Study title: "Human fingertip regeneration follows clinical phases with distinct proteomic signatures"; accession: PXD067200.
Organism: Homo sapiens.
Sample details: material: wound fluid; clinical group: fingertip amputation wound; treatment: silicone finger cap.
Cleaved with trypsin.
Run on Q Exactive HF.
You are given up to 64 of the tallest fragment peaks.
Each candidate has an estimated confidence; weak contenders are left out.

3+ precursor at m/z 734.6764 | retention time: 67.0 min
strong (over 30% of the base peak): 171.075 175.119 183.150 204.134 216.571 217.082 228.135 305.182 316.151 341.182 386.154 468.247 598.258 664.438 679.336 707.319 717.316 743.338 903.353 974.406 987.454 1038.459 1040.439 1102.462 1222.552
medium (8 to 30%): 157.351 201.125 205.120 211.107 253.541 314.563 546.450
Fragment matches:
y2 +GK	204.134
y3 +T	305.182
y4 +Y	468.247
y7 +GM(ox)A	743.338
y9 +AC(cam)	974.406
y11 +GA	1102.462
b2 +TD	217.082
b3 +V	316.151
y7-CH4SO	679.336
y11-CH4SO	1038.459
internal GLG	228.135
Putative IDs:
- TDVATGSLGQGLGAAC(cam)GM(ox)AYTGK | highly likely, 90%
Chemical formula: C90H148N26O34S2
Share of listed intensity explained: 41%
Cleavages seen: 8 of 22
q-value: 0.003
Protein: Transketolase (TKT, P29401)
Location: 118-140
Organism: Homo sapiens
Neutral mass: 2201.007 Da